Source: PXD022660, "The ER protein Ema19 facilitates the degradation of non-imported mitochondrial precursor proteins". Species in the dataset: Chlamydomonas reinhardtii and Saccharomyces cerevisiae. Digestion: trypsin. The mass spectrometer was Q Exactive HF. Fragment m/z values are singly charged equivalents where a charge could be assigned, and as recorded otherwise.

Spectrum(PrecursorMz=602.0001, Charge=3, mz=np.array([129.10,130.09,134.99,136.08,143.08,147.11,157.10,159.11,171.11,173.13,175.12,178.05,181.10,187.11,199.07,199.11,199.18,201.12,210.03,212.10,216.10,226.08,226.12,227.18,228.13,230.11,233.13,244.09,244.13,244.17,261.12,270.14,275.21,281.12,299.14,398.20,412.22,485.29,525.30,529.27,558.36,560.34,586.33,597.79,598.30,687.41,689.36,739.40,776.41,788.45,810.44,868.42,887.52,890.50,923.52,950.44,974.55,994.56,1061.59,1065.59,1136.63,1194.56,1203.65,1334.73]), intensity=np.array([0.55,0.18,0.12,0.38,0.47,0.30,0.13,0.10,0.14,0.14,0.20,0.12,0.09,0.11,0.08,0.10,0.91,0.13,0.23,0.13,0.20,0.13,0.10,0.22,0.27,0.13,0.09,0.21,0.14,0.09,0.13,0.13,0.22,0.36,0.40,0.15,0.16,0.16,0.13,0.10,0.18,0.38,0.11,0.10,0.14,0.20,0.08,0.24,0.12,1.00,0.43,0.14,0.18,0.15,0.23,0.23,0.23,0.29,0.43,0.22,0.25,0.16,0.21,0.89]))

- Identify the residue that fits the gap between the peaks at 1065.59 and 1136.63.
  gap=71.04; residue=alanine (A); residue mass=71.04

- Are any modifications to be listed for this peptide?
  The answer is no.

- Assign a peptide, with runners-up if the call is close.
  IINEPTAAAISYGLDKK, probability 99%

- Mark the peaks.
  {"147.11": "y1", "275.21": "y2", "560.34": "y5", "923.52": "y8", "1065.59": "y10", "1136.63": "y11", "1334.73": "y13", "227.18": "b2", "739.40": "b7", "810.44": "b8", "994.56": "b10", "129.10": "y1-H2O", "130.09": "y1-NH3", "187.11": "y3-NH3^2", "199.18": "a2", "226.12": "internal TAA-H2O", "244.13": "internal TAA", "270.14": "internal PTA", "412.22": "internal PTAAA", "525.30": "internal PTAAAI", "136.08": "immonium Y"}

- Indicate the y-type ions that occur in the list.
  y1, y2, y5, y8, y10, y11 and y13.

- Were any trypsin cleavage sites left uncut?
  The count is 1, after K16.

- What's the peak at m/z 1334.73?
  Ion: y13. m/z: 1334.73. Corresponds to the last 13 residues (PTAAAISYGLDKK), charge 1+.